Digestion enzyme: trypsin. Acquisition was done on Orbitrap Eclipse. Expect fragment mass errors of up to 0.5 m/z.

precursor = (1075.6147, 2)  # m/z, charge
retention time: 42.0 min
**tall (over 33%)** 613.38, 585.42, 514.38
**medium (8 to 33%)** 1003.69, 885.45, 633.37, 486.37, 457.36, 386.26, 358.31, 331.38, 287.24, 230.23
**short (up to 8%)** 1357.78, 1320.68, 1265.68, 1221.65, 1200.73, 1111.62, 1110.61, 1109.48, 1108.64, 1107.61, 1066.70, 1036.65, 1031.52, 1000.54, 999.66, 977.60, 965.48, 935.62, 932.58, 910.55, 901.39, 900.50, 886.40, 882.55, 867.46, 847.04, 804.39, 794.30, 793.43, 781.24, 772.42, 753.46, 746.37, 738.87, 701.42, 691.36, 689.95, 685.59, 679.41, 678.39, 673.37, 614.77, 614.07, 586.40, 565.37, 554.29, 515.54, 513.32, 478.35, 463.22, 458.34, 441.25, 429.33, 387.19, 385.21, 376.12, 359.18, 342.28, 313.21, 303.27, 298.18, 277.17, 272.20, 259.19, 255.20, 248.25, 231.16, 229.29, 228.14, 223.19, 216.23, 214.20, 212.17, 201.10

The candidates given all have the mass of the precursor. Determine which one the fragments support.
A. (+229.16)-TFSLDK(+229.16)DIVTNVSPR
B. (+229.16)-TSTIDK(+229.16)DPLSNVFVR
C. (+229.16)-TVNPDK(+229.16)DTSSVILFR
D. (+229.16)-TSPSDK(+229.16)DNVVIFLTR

Answer: A, (+229.16)-TFSLDK(+229.16)DIVTNVSPR.

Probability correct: 0.99
Explained peaks: [(272.20, "y2 +PR"), (359.18, "y3 +S"), (673.37, "y6 +TNV"), (885.45, "y8 +IV"), (1357.78, "y10 +K(+229.16)D"), (679.41, "y10^2"), (910.55, "y14^2"), (331.38, "b1 +(+229.16)-T"), (478.35, "b2 +F"), (565.37, "b3 +S"), (678.39, "b4 +L"), (793.43, "b5 +D"), (1265.68, "b7 +K(+229.16)D"), (633.37, "b7^2"), (255.20, "y2-NH3"), (441.25, "y4-NH3"), (554.29, "y5-H2O"), (303.27, "a1"), (794.30, "b5 M+1"), (886.40, "y8 M+1")]